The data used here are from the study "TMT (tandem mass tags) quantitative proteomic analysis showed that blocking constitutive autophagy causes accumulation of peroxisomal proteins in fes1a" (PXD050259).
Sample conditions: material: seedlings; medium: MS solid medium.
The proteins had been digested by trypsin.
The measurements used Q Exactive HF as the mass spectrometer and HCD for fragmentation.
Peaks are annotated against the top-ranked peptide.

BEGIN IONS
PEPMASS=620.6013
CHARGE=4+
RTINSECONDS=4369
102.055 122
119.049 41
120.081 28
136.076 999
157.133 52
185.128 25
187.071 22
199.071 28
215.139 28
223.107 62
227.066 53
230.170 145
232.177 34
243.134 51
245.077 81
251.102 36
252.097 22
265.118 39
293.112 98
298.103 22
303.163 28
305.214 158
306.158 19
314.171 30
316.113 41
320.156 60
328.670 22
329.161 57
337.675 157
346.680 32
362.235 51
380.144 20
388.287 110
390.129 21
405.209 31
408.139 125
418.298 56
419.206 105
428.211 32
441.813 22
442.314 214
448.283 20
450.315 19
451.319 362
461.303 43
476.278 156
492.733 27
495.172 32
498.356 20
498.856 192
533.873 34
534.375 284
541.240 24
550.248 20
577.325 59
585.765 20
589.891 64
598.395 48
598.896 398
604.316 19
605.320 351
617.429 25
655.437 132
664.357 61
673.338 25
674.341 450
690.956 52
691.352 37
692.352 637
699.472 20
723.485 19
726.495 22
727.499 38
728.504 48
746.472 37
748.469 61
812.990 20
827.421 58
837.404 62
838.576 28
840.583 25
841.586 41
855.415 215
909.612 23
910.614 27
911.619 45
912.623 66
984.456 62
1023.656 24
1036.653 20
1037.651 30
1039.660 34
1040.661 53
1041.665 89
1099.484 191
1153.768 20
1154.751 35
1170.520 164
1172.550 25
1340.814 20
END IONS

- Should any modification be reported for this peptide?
  Yes - a TMTpro tag on the N-terminus, a TMTpro tag on K13 and a TMTpro tag on K14.

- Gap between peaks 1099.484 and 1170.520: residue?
  The difference is 71.036, which corresponds to alanine (A), residue mass 71.037.

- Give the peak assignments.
  451.319 [y1], 442.314 [y2^2+], 498.856 [y3^2+], 534.375 [y4^2+], 598.896 [y5^2+], 655.437 [y6^2+], 690.956 [y7^2+], 748.469 [y8^2+], 812.990 [y9^2+], 362.235 [b1], 476.278 [b2], 605.320 [b3], 692.352 [b4], 855.415 [b5], 984.456 [b6], 1099.484 [b7], 1170.520 [b8], 589.891 [y5-H2O^2+], 674.341 [b4-H2O], 837.404 [b5-H2O], 448.283 [a2], 577.325 [a3], 664.357 [a4], 827.421 [a5], 157.133 [AI-CO internal], 185.128 [AI internal], 187.071 [DA internal], 215.139 [IE-CO internal], 223.107 [SY-CO internal], 227.066 [ED-H2O internal], 243.134 [IE internal], 245.077 [ED internal], 251.102 [SY internal], 265.118 [YE-CO internal], 293.112 [YE internal], 298.103 [EDA-H2O internal], 314.171 [AIE internal], 316.113 [EDA internal], 380.144 [ESY internal], 390.129 [YED-H2O internal], 408.139 [YED internal], 495.172 [SYED internal], 617.429 [ALK[+304.2071] internal], 746.472 [EALK[+304.2071] internal], 102.055 [immonium E], 136.076 [immonium Y], 305.214 [tag ion]

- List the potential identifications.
  [+304.2071]-GNESYEDAIEALK[+304.2071]K[+304.2071]
Assignment confidence: 99%
Runners-up: nothing close

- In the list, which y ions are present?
  y1, y2, y3, y4, y5, y6, y7, y8 and y9.

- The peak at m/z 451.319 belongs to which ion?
  That peak, m/z 451.319, is y1: the last residue (K), charge 1+.

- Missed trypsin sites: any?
  1, located after K13.

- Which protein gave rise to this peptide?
  Beta carbonic anhydrase 2, chloroplastic (BCA2, P42737), residues 74 to 87; number of other genes with the same peptide: 4.